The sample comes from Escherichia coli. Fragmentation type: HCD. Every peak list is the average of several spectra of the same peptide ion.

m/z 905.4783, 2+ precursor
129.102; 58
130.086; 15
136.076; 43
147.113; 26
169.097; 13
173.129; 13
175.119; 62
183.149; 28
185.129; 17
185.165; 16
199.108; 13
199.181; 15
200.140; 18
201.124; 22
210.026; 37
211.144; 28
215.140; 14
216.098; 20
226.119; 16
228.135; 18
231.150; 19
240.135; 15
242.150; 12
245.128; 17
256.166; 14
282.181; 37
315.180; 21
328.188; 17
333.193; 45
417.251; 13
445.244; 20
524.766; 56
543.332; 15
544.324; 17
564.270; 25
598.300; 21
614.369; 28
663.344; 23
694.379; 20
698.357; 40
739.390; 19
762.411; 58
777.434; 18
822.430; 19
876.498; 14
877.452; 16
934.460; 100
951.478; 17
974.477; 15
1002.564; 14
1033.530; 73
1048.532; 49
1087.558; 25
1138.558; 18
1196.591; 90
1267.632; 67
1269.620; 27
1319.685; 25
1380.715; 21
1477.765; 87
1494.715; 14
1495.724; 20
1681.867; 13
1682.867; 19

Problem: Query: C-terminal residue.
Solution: Arginine [R].

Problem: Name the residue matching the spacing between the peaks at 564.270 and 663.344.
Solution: Between the peaks lies a gap of 99.074, matching valine (V), for which the residue mass is 99.068.

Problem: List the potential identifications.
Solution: {"KGFPLAYVGDVVGTGSSR": 0.99}

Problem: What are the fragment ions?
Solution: 934.46 (y10), 1196.59 (y12), 1477.77 (y15), 1033.53 (y11), 1267.63 (y13), 175.12 (y1), 762.41 (y8), 333.19 (b3), 136.08 (imm(Y)), 282.18 (PLA internal), 211.14 (PL internal), 183.15 (PL-CO internal), 614.37 (b6), 564.27 (y6), 663.34 (y7), 315.18 (b3-H2O), 1380.72 (y14), 216.10 (GTG internal), 445.24 (PLAY internal), 739.39 (y15 2+), 1682.87 (y17 13C), 777.43 (b7), 185.13 (LA internal), 245.13 (y2-NH3), 543.33 (b5), 876.50 (b8), 256.17 (VVG internal), 169.10 (b2-NH3), 1681.87 (y17)

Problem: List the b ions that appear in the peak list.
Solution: b3, b5, b6, b7 and b8.

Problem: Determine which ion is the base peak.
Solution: The peak at m/z 934.460 is the ion y10, which here means the last 10 residues (GDVVGTGSSR), charge 1+.

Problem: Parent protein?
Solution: Aconitate hydratase B (acnB, P36683), residues 229 to 246.

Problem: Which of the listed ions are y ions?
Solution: y1, y6, y7, y8, y10, y11, y12, y13, y14, y15 and y17.